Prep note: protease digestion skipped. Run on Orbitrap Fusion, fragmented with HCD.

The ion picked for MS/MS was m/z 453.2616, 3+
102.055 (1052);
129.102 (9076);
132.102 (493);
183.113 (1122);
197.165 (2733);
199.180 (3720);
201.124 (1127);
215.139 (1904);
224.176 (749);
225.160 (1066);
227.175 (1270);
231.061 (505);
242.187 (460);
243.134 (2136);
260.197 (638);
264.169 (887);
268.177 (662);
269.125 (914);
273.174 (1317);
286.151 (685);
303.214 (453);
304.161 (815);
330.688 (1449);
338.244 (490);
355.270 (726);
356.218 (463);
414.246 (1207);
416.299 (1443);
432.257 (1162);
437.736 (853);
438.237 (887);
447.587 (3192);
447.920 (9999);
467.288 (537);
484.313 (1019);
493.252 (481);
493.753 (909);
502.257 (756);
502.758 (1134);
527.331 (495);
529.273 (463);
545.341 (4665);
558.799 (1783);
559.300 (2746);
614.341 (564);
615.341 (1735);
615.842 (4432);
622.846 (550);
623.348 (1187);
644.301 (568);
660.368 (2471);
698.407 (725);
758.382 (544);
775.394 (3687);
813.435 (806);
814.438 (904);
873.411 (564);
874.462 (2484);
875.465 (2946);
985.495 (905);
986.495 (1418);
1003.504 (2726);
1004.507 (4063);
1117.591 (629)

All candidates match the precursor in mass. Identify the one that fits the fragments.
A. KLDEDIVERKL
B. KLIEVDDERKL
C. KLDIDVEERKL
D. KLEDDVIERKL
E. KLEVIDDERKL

B fits best.

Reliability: 0.99
Labelled peaks: y1 = 132.102 | y2 = 260.197 | y3 = 416.299 | y4 = 545.341 | y4++ = 273.174 | y5 = 660.368 | y5++ = 330.688 | y6 = 775.394 | y7 = 874.462 | y7++ = 437.736 | y8 = 1003.504 | y8++ = 502.257 | y9++ = 558.799 | y10++ = 615.341 | b2 = 242.187 | b3 = 355.270 | b4 = 484.313 | b6 = 698.407 | b7 = 813.435 | y4-H2O = 527.331 | y4-H2O++ = 264.169 | y8-H2O = 985.495 | y8-H2O++ = 493.252 | b2-H2O = 224.176 | b2-NH3 = 225.160 | b3-NH3 = 338.244 | b4-NH3 = 467.288 | p-NH3+++ = 447.587 | internal LI-CO = 199.180 | internal IE-CO = 215.139 | internal LI = 227.175 | internal DD = 231.061 | internal IE = 243.134 | internal ER = 286.151 | internal LIE = 356.218 | internal ERK = 414.246 | internal DERK = 529.273 | Imm-E = 102.055 | y7++ 13C = 438.237